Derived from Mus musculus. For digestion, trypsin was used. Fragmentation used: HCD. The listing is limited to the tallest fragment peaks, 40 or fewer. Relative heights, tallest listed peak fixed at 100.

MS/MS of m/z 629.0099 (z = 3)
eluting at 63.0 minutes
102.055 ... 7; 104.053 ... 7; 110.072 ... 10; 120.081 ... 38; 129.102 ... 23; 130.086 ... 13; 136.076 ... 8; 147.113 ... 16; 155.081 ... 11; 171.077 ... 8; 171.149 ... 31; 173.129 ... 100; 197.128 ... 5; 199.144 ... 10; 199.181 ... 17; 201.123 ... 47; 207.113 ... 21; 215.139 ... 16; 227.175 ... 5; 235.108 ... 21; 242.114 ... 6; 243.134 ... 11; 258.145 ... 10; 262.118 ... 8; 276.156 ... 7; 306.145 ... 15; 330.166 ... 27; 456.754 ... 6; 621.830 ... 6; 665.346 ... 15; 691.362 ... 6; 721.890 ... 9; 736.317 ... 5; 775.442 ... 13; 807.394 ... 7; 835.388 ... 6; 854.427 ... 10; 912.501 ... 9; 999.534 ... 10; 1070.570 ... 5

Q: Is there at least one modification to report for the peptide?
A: No modification to report.

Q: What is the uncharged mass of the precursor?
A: 1884.008 Da, found by subtracting 1.00728 from the m/z and multiplying the difference by 3.

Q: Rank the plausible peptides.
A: SLEIISTAASHSNSAIRK
Probability correct: 99%
Competing matches: -

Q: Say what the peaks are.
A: 147.113 y1; 775.442 y7; 912.501 y8; 456.754 y8^2; 999.534 y9; 1070.570 y10; 621.830 y12^2; 665.346 y13^2; 721.890 y14^2; 201.123 b2; 330.166 b3; 129.102 y1-H2O; 130.086 y1-NH3; 173.129 a2; 199.181 int. II-CO; 215.139 int. LE-CO; 227.175 int. II; 243.134 int. LE; 102.055 imm(E); 110.072 imm(H)

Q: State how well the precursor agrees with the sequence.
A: The theoretical value, m/z 629.0094, yields a relative error of +0.7 ppm.

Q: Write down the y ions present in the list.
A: y1, y7, y8, y9, y10, y12, y13 and y14.

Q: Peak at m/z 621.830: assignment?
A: m/z 621.830 is labelled y12^2, which refers to the last 12 residues (TAASHSNSAIRK), charge 2+.

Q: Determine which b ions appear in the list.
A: b2 and b3.